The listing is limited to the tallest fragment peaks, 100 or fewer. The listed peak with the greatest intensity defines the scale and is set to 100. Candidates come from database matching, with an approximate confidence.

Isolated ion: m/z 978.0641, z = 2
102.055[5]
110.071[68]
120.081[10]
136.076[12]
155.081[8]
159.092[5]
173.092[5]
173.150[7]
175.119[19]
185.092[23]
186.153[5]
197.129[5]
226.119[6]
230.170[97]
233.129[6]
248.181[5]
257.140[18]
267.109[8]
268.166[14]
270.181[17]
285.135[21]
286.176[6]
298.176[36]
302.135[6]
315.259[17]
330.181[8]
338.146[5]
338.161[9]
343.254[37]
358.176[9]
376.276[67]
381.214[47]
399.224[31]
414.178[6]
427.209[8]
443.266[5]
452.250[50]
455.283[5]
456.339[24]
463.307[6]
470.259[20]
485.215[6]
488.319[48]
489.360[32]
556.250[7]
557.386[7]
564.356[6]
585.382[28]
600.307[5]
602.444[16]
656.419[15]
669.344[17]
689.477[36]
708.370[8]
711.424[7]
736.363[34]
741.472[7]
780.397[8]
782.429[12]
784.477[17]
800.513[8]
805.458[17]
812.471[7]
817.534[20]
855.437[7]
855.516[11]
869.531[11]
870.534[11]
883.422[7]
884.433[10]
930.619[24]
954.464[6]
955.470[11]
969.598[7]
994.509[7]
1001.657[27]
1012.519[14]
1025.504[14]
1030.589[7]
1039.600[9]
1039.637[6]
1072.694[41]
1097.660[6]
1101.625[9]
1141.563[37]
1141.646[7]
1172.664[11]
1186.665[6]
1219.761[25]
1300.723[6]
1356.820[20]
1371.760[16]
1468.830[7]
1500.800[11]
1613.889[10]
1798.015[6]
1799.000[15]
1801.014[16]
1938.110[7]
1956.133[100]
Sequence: [+42.0106]-AALTAEHFAALQSLLK[+229.1629] (confidence 0.99)
Modified residues: acetylation on the N-terminus and a TMT 6/10/11-plex tag on K16; Chemical formula: C87[13C]4H148N21[15N]O25; Theoretical neutral mass: 1954.1091 Da; Explained intensity: 54%; Backbone bonds with an ion: 14 of 15; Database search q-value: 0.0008; Observed mass: 1954.114 Da
Interpreted peaks: 102.055 -> imm. E, 110.071 -> imm. H, 120.081 -> imm. F, 155.081 -> internal TA-18, 173.092 -> internal TA, 185.092 -> b2, 230.170 -> intact tag, 257.140 -> internal HF-28, 267.109 -> internal EH, 268.166 -> internal ALT-18, 270.181 -> a3, 285.135 -> internal HF, 286.176 -> internal ALT, 298.176 -> b3, 302.135 -> internal TAE, 338.146 -> internal AEH, 376.276 -> y1, 381.214 -> b4-18, 399.224 -> b4, 414.178 -> internal EHF, 427.209 -> internal HFAA, 452.250 -> b5-18, 470.259 -> b5, 485.215 -> internal AEHF, 489.360 -> y2, 602.444 -> y3, 689.477 -> y4, 708.370 -> a7, 736.363 -> b7, 800.513 -> y5-17, 817.534 -> y5, 930.619 -> y6, 954.464 -> b9, 1001.657 -> y7, 1025.504 -> b10, 1072.694 -> y8, 1219.761 -> y9, 1356.820 -> y10, 1468.830 -> y11-17

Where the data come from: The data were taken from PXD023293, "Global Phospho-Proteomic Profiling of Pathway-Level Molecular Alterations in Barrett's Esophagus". The sample under study is from Homo sapiens. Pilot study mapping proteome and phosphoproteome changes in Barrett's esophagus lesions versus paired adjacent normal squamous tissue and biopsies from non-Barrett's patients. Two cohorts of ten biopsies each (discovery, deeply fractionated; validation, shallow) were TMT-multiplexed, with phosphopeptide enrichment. Sample details: material: esophageal biopsy; multiplexed: Barrett's esophagus, paired adjacent normal and non-Barrett's control biopsies. Proteolysis was carried out with trypsin. Analysis was carried out on Q Exactive HF-X. Fragment peaks have been charge-reduced to 1+ wherever their charge could be determined.